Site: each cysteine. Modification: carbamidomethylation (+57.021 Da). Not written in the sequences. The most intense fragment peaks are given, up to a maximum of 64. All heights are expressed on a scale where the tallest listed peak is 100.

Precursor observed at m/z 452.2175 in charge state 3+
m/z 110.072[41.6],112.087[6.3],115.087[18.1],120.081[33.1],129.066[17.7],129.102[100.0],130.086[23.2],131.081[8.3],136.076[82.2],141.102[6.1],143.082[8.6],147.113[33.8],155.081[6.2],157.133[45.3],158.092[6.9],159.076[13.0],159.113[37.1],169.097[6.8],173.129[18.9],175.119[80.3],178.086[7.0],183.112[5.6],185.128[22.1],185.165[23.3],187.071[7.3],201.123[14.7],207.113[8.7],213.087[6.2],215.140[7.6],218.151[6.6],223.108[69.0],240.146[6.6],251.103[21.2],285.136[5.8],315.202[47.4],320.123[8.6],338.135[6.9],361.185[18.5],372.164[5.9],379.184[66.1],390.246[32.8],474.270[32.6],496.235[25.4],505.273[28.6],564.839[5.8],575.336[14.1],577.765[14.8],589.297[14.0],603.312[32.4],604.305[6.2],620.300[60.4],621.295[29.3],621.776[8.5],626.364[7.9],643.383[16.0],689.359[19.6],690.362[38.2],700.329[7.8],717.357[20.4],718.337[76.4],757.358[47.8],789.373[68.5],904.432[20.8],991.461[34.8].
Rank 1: ISYSFHDDSKR, near certain, 99%
Modified residues: none
Formula: C59H87N17O20
Measured neutral mass: 1353.631 Da
Assignments:
| m/z | ion |
|---|---|
| 110.072 | imm H |
| 112.087 | imm R-NH3 |
| 120.081 | imm F |
| 136.076 | imm Y |
| 158.092 | y1-NH3 |
| 173.129 | a2 |
| 175.119 | y1 |
| 183.112 | b2-H2O |
| 201.123 | b2 |
| 320.123 | int(SYS-H2O) |
| 338.135 | int(SYS) |
| 372.164 | int(SFH) |
| 379.184 | y6(2+) |
| 390.246 | y3 |
| 496.235 | y8(2+) |
| 505.273 | y4 |
| 577.765 | y9(2+) |
| 620.300 | y5 |
| 757.358 | y6 |
| 904.432 | y7 |
| 991.461 | y8 |

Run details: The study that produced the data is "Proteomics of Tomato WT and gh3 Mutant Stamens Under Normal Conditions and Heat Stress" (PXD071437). Sample source (organism): Solanum lycopersicum. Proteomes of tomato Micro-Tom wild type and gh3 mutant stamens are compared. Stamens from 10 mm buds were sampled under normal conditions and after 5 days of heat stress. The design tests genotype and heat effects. Experimental condition: strain: Micro-Tom; material: stamens from 10 mm floral buds. Cleavage enzyme: trypsin. Instrument | Q Exactive.